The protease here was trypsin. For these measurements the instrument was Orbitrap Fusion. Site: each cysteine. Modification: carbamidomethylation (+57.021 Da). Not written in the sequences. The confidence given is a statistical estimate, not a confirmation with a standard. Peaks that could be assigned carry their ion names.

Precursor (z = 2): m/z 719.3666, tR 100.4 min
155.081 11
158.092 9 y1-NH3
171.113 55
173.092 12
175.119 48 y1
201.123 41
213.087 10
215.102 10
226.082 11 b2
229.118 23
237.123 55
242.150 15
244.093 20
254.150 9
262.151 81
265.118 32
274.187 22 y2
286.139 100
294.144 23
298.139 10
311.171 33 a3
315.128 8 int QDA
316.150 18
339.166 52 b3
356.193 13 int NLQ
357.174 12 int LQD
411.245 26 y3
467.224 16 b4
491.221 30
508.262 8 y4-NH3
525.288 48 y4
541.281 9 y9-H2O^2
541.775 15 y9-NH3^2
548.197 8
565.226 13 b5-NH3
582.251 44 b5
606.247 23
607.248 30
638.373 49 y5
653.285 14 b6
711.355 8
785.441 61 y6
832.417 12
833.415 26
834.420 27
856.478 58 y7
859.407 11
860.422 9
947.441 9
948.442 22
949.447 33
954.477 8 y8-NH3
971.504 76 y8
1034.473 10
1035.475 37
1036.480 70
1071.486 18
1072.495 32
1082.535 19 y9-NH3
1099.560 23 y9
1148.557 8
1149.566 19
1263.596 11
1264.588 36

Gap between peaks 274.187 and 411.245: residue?
The spacing of 137.058 matches histidine (H), whose residue mass is 137.059.

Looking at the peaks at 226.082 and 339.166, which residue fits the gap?
The step is 113.084; leucine or isoleucine (L/I) has residue mass 113.084 and matches it.

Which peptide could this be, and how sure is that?
[-17.0265]-QNLQDAFLNHVR - almost certain